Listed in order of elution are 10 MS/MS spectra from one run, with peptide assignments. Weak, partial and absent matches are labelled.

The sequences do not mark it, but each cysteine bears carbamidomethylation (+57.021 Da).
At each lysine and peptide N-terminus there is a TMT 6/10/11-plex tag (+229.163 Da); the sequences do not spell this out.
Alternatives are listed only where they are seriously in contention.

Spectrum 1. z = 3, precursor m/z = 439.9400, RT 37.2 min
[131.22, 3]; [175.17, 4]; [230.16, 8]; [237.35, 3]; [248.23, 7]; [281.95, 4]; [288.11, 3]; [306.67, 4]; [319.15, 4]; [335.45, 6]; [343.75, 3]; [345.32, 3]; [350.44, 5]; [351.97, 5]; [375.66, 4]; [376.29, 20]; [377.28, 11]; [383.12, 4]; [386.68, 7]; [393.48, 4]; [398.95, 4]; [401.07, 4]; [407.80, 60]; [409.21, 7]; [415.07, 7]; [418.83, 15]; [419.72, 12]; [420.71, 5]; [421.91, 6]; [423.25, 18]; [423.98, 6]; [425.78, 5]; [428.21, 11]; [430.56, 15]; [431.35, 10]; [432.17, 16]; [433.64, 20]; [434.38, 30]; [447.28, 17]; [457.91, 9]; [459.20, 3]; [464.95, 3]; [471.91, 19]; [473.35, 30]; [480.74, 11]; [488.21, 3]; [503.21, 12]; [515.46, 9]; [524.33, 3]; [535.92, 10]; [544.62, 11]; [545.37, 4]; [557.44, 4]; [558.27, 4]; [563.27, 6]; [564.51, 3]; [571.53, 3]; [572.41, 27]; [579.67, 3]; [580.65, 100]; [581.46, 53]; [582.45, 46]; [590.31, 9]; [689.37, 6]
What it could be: no peptide assigned

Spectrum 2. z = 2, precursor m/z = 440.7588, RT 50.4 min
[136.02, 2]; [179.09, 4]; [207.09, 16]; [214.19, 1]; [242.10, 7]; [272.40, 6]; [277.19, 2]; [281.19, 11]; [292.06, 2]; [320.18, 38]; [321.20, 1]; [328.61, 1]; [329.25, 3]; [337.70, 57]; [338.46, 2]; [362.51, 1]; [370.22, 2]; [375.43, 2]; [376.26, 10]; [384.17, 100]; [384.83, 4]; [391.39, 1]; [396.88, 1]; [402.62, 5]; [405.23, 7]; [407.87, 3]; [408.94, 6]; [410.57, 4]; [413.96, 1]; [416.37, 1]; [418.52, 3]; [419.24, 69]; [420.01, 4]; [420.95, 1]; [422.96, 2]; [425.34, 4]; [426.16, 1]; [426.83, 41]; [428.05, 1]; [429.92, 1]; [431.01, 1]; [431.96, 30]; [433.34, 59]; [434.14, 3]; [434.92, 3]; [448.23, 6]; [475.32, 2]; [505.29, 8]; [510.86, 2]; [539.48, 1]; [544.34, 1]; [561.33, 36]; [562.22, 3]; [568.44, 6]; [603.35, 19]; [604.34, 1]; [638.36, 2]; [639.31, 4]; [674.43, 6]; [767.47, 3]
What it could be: not identified

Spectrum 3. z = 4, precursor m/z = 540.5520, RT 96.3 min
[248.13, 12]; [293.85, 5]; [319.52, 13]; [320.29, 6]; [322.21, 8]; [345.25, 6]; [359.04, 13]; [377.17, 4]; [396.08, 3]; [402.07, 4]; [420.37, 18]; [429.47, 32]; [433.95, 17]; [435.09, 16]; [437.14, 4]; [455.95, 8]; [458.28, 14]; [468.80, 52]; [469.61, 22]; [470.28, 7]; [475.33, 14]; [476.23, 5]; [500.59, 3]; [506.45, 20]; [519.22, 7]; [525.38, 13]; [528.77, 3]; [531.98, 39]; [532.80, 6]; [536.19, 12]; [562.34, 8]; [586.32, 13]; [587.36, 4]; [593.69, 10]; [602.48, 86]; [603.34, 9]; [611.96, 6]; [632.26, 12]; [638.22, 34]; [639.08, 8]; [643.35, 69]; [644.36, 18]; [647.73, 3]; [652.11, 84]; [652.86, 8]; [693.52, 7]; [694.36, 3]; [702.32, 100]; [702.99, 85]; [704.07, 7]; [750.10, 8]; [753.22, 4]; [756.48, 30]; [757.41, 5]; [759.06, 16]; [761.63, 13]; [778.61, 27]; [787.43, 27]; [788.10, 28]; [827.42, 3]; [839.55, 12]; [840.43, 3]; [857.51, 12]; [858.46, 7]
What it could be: unknown

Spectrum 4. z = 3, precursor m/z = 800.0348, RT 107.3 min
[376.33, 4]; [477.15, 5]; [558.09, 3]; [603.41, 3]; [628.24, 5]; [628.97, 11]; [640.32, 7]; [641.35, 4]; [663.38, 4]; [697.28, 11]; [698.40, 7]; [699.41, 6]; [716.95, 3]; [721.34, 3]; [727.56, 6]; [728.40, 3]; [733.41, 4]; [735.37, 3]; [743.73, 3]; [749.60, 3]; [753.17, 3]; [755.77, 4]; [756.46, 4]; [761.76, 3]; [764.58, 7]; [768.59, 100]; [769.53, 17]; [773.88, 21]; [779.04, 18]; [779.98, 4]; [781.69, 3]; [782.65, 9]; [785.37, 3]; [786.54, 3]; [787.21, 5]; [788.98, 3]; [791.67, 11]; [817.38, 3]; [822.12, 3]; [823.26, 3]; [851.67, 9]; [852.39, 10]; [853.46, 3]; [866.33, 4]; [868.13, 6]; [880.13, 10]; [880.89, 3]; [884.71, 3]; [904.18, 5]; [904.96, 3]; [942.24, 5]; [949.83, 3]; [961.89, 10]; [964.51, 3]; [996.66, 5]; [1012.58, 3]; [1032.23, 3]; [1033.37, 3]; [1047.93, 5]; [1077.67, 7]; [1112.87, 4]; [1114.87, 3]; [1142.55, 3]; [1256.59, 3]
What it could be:
* TFQDEYEISEMVGYCAAR [80%]
Marked peaks:
y4: 477.15
y5: 640.32
y6: 697.28
y11: 1256.59
y11^2: 628.97
b4: 721.34
b7: 1142.55
b12^2: 851.67
b13^2: 880.13
b14^2: 961.89

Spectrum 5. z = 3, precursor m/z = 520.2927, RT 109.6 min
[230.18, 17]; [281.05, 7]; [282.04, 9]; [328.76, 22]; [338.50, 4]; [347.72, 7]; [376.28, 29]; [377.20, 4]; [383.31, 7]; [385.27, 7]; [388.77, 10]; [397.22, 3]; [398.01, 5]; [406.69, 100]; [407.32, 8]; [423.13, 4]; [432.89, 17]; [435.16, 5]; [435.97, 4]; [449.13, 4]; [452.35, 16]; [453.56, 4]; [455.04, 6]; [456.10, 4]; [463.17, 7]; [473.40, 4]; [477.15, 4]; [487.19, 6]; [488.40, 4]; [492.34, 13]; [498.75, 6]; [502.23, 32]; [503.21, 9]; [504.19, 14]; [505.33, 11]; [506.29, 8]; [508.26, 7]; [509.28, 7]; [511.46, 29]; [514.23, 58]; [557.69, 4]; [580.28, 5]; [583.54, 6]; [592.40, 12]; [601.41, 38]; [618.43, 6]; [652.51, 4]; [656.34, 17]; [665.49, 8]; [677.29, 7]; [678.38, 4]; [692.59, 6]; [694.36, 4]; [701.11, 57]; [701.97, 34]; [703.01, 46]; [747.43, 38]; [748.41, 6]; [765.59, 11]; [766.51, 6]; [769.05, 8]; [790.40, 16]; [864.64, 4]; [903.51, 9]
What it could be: no confident match

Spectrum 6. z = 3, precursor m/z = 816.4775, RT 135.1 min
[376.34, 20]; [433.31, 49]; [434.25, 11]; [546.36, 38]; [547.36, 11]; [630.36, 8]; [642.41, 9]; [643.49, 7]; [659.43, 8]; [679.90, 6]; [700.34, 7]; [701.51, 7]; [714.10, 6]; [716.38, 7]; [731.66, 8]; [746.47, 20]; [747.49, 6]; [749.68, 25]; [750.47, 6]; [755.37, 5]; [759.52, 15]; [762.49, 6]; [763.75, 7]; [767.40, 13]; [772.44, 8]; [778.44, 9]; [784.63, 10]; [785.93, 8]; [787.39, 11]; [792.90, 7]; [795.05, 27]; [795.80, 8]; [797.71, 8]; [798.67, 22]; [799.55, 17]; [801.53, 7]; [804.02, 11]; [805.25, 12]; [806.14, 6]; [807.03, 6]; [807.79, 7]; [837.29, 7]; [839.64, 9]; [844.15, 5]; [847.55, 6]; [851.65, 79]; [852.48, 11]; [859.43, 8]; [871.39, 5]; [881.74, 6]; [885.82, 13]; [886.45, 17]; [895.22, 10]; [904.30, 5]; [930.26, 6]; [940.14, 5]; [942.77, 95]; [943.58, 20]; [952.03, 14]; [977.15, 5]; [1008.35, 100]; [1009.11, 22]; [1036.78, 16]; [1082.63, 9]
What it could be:
* ITVVGVGQVGM[+15.9949]ACAISILGK [98%]
Calculated mass: 2446.4057 Da | Matched intensity: 57% | Bond coverage: 10 of 19 | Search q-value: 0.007 | Protein match: L-lactate dehydrogenase B chain (LDHB, P07195) | Order not fixed by the main ion series: I1-V4, G5-V6, G7-V9, G10-C13
Marked peaks:
y1: 376.34
y2: 433.31
y3: 546.36
y4: 659.43
y5: 746.47
b4: 642.41
b6: 798.67
b9: 1082.63
b13^2: 759.52
b14^2: 795.05
b15^2: 851.65
b16^2: 895.22
b18^2: 1008.35
b19^2: 1036.78
b14-18^2: 785.93
b17-18^2: 942.77
y2+i: 434.25
y3+i: 547.36
y5+i: 747.49

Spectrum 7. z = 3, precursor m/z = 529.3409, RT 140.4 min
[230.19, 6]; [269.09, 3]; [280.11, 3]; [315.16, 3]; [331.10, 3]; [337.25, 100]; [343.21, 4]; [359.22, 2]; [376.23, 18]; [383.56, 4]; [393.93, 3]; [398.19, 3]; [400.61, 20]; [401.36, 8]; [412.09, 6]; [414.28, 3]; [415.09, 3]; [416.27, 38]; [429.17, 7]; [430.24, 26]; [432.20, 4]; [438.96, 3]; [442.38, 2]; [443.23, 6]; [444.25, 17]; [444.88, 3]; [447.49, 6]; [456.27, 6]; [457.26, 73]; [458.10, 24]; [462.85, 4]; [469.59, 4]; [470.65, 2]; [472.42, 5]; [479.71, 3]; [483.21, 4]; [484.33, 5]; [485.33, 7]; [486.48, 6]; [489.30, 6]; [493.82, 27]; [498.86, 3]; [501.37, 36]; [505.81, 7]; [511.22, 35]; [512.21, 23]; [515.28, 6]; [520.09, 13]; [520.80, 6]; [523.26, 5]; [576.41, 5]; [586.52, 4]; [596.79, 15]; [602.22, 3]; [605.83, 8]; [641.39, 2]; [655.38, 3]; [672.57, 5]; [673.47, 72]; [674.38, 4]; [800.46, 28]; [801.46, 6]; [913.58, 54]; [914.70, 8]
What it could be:
* LSIWAIPSLK [99%]
Calculated mass: 1585.0009 Da | Matched intensity: 56% | Bond coverage: 7 of 9 | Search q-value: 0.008 | Protein match: NBAS subunit of NRZ tethering complex (NBAS, A2RRP1) | Order not fixed by the main ion series: I3-A5
Marked peaks:
y1: 376.23
y2: 489.30
y3: 576.41
y4: 673.47
y4^2: 337.25
y5^2: 393.93
b1: 343.21
b2: 430.24
b5: 800.46
b5^2: 400.61
b6: 913.58
b6^2: 457.26
b7^2: 505.81
b9^2: 605.83
y1-17: 359.22
y4-18: 655.38
b9-18^2: 596.79
y4+i: 674.38
b5+i: 801.46
b6+i: 914.70

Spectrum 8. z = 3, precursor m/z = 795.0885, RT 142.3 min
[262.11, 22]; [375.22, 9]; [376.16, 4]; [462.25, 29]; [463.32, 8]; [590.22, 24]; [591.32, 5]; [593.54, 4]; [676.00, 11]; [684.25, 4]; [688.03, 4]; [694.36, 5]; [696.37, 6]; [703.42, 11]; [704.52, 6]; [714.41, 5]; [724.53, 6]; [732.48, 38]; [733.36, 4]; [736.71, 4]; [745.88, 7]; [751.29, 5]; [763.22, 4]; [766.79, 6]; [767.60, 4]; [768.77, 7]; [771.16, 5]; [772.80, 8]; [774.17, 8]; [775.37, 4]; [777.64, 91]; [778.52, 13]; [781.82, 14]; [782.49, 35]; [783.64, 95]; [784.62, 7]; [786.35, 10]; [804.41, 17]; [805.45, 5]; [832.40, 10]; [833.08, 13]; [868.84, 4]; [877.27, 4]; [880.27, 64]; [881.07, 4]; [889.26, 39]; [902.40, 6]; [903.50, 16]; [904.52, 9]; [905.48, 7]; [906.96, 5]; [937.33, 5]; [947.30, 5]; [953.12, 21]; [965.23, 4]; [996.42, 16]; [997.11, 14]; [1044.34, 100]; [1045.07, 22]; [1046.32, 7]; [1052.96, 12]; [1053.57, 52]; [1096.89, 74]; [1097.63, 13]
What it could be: no confident match

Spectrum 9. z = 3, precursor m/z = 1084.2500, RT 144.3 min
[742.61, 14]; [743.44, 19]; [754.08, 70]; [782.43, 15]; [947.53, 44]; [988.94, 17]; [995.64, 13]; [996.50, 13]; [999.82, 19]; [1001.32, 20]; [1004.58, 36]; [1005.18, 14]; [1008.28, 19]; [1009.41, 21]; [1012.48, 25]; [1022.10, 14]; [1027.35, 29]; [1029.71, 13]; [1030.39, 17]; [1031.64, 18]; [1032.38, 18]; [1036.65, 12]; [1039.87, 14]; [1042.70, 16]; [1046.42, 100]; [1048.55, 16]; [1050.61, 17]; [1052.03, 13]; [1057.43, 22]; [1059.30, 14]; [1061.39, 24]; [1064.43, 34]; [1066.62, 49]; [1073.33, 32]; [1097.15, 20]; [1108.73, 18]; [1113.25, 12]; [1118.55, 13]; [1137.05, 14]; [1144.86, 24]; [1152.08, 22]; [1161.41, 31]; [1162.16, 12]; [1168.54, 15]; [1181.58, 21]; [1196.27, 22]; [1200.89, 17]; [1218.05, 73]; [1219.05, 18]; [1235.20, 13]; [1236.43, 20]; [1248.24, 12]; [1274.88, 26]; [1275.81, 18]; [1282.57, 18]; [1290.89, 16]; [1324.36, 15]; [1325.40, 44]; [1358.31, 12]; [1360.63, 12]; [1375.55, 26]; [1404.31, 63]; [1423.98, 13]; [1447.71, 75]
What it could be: not identified

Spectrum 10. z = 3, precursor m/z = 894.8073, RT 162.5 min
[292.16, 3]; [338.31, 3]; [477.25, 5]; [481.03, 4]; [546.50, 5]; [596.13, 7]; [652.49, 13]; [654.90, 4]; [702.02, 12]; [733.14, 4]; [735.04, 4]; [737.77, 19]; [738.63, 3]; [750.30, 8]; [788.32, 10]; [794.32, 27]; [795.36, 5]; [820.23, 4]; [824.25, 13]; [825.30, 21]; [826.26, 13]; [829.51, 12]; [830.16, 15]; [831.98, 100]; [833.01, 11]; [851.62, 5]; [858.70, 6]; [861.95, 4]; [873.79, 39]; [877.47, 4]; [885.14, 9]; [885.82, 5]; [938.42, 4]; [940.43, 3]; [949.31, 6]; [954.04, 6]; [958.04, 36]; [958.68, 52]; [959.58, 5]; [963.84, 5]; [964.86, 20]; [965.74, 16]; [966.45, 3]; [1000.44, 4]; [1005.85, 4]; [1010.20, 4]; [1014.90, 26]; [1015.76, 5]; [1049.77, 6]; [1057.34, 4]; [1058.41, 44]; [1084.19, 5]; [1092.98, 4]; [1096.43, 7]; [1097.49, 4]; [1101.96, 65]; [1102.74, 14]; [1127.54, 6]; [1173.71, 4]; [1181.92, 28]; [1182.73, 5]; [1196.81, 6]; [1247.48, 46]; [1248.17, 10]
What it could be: no reliable match

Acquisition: The material is from Homo sapiens. The sample: fraction: 18. Enzyme: trypsin. For these measurements the instrument was Orbitrap Fusion Lumos and fragmentation was done by CID. Fragment masses are of low resolution, good to about 0.5 m/z.